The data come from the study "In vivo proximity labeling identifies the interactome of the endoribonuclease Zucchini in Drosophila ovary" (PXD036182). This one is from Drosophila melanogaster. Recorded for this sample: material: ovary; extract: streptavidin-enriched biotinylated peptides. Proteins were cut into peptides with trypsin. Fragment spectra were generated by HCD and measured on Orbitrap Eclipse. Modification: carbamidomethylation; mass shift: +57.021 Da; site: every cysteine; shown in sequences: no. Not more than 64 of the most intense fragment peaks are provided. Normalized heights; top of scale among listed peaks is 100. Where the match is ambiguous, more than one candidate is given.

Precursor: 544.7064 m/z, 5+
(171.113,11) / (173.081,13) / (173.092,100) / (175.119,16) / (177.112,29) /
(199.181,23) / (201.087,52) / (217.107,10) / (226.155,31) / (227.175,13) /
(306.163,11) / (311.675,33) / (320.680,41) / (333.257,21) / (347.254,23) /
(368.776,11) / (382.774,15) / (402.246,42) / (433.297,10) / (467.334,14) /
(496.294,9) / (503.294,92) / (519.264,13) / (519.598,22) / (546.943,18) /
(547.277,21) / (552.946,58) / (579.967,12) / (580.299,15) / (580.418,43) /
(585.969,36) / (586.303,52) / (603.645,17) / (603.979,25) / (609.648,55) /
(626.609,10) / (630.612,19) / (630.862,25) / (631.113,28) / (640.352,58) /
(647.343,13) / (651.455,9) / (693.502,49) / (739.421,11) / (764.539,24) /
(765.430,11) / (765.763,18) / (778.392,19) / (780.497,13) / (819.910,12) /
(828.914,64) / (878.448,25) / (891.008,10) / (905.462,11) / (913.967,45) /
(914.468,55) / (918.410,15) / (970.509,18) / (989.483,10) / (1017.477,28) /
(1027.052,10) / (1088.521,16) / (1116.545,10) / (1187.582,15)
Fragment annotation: 175.119 [y1]; 402.246 [y4]; 503.294 [y5]; 640.352 [y6]; 320.680 [y6^2+]; 739.421 [y7]; 778.392 [y15^2+]; 519.264 [y15^3+]; 828.914 [y16^2+]; 552.946 [y16^3+]; 878.448 [y17^2+]; 585.969 [y17^3+]; 913.967 [y18^2+]; 609.648 [y18^3+]; 970.509 [y19^2+]; 647.343 [y19^3+]; 1027.052 [y20^2+]; 765.430 [y22^3+]; 201.087 [b2]; 780.497 [b7]; 311.675 [y6-H2O^2+]; 819.910 [y16-H2O^2+]; 905.462 [y18-NH3^2+]; 173.092 [a2]; 171.113 [internal AV]; 199.181 [internal LL-CO]; 226.155 [internal PK]; 227.175 [internal LL]; 467.334 [internal PKKL]; 580.418 [internal PKKLL]; 693.502 [internal PKKLLI]; 519.598 [y15^3+ isotope]; 586.303 [y17^3+ isotope]; 765.763 [y22^3+ isotope]; 914.468 [y18^2+ isotope]
Call: AEPKKLLIAVTSDRGLCGAVHTGVAR, probability 99%
Molecular formula: C117H203N37O35S
Calculated mass: 2718.4963 Da
Mass error: -0.3 ppm
Share of listed intensity explained: 71%
Bond coverage: 13 of 25
Protein match: ATP synthase subunit gamma, mitochondrial (ATPsyngamma, O01666)
Taxon: Drosophila melanogaster
Neutral mass: 2718.496 Da